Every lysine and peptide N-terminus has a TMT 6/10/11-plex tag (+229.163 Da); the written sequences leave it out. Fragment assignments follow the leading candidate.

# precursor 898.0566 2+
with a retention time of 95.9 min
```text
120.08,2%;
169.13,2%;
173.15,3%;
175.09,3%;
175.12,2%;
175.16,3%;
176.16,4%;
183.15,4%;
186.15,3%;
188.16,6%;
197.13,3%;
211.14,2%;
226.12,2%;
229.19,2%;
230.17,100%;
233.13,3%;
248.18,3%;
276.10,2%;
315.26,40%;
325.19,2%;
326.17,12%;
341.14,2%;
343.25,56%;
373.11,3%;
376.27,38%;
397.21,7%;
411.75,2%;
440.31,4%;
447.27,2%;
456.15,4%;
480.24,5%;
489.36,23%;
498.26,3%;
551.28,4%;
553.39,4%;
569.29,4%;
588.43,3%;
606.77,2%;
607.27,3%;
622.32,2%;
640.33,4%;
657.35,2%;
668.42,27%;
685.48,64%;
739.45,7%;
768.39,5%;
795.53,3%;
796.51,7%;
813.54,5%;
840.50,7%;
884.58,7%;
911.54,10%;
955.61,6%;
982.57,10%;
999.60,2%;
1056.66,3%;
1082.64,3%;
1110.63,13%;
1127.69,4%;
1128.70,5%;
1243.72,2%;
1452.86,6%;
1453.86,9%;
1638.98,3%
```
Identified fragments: 230.17 cleaved tag | 685.48 y4 | 343.25 b1 | 315.26 a1 | 376.27 y1 | 668.42 b4 | 489.36 y2 | 1110.63 b9 | 326.17 PLD internal | 982.57 b8 | 911.54 b7 | 1453.86 y12 isotope | 397.21 PLDA internal | 840.50 b6 | 796.51 y5-NH3 | 884.58 y6 | 739.45 b5 | 1452.86 y12 | 955.61 y7 | 813.54 y5 | 1128.70 y9 isotope | 1127.69 y9 | 183.15 PL-CO internal | 553.39 b3 | 440.31 b2 | 569.29 PLDATA internal | 1056.66 y8 | 498.26 PLDAT internal | 197.13 PV internal | 588.43 y3 | 1082.64 a9 | 325.19 QPV internal | 211.14 PL internal | 226.12 QP internal | 169.13 PV-CO internal
Best hit: LPLDATAAQPVIK (confidence 99%)
PTMs: only the fixed ones
Formula: C77[13C]8H145N17[15N]2O22
Mass error: -1.9 ppm
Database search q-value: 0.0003
Stretches of unproven order: none

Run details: Sampled organism(s): Drosophila melanogaster. Experimental condition: run type: fraction series; strain: w1118; material: thorax (skeletal muscle), male; mixed conditions: age 1 week and 8 weeks; fraction: 3. Protein digestion was performed with trypsin. Acquisition details: instrument Orbitrap Fusion, fragmentation HCD.